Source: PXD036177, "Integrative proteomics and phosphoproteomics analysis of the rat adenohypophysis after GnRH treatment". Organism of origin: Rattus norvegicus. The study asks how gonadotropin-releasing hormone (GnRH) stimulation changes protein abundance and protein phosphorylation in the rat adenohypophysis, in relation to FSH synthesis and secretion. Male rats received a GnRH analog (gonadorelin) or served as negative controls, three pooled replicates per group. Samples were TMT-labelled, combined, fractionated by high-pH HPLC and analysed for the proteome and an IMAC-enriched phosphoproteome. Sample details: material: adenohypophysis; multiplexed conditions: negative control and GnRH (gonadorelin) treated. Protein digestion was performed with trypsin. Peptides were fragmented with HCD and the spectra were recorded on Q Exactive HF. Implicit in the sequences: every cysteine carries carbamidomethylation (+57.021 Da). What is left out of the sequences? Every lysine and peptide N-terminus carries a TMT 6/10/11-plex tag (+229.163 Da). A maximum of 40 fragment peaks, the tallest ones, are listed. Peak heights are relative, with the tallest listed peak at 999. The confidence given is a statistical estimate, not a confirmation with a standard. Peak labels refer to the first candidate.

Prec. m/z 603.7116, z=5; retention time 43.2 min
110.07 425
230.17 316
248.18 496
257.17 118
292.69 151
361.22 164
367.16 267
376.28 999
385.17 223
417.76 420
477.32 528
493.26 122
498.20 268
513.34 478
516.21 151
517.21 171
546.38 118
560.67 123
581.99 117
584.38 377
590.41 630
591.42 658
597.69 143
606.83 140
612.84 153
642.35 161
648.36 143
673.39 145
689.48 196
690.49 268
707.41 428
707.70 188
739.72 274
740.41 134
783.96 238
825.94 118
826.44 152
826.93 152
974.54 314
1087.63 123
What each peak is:
110.07: immonium H
230.17: intact tag
376.28: y1
493.26: y7++
606.83: y9++
642.35: y10++
673.39: b5
Match: MVAAATNNLCEAANAAVQGHASQEK (weak)